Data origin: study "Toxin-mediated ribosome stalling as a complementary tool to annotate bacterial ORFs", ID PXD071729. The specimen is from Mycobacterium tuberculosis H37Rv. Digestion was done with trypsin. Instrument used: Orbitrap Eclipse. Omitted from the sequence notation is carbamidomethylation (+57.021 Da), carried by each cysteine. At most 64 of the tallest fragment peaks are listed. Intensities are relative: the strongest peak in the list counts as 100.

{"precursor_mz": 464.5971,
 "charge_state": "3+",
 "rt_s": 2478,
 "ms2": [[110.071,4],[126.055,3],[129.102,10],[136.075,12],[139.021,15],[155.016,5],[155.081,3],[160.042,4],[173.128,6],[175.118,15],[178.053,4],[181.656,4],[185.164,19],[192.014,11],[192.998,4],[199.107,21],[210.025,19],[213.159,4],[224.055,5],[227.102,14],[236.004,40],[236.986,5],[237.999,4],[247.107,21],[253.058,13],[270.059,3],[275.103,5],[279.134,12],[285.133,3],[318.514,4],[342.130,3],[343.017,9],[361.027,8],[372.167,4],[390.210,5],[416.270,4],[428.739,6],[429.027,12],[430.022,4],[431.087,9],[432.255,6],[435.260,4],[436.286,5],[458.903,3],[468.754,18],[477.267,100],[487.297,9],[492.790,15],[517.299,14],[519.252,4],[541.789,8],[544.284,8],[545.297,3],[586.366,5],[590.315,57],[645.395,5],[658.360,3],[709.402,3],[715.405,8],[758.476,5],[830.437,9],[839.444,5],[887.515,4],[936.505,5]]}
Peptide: IVPEPGVRPGSGAR
Confidence: 0.99
Lower-ranked matches: none
Modifications: none; Formula: C60H102N20O18; Monoisotopic mass: 1390.7681 Da; Mass error: +1.0 ppm; Explained intensity: 46%; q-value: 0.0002; Organism: Mycobacterium tuberculosis
Fragment matches: 155.081: int PG, 175.118: y1, 185.164: a2, 199.107: int PE-CO, 213.159: b2, 227.102: int PE, 390.210: y4, 428.739: y9 2+, 468.754: y10-NH3 2+, 477.267: y10 2+, 492.790: b10-H2O 2+, 541.789: y11 2+, 544.284: y6, 590.315: y12 2+, 839.444: y9-NH3, 936.505: y10-NH3
Probable second peptide in the scan: EYDPELKPATTK, 3+, precursor 464.57. Ions: 517.299: y5, 645.395: y6, 758.476: y7, 887.515: y8